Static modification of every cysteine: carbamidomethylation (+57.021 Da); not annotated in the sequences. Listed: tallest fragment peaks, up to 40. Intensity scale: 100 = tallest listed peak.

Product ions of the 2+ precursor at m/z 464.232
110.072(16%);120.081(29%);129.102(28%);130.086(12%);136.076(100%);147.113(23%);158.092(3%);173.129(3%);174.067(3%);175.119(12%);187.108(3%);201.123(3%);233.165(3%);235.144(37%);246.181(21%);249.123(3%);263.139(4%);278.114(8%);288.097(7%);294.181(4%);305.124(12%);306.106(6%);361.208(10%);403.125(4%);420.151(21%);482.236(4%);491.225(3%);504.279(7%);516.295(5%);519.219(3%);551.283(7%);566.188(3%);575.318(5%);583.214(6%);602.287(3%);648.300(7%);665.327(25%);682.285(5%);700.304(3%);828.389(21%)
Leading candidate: VYNW[+3.9949]DVK, probability 90%
Chemical formula: C43H62N10O13
Monoisotopic mass: 926.4498 Da
Share of listed intensity explained: 72%
Bonds covered: 6 of 6
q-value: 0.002
Order taken from the database: none
Matched peaks: 129.102: y1-H2O | 130.086: y1-NH3 | 136.076: immonium Y | 147.113: y1 | 235.144: a2 | 246.181: y2 | 263.139: b2 | 278.114: YN internal | 305.124: NW[+3.9949] internal | 361.208: y3 | 420.151: NW[+3.9949]D internal | 519.219: NW[+3.9949]DV internal | 551.283: y4 | 583.214: YNW[+3.9949]D internal | 648.300: y5-NH3 | 665.327: y5 | 682.285: b5 | 828.389: y6

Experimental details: The study's record names Spodoptera frugiperda and Trichoplusia ni. The sample: strain: Sf21; material: cells; extract: tryptic peptides, high pH reversed-phase prefractionated; method: MaxQuant Andromeda peak list, HCD FTMS. Cleaved with trypsin. These are deconvoluted peaks, so an ion of higher charge, the precursor included, can appear at its 1+ m/z.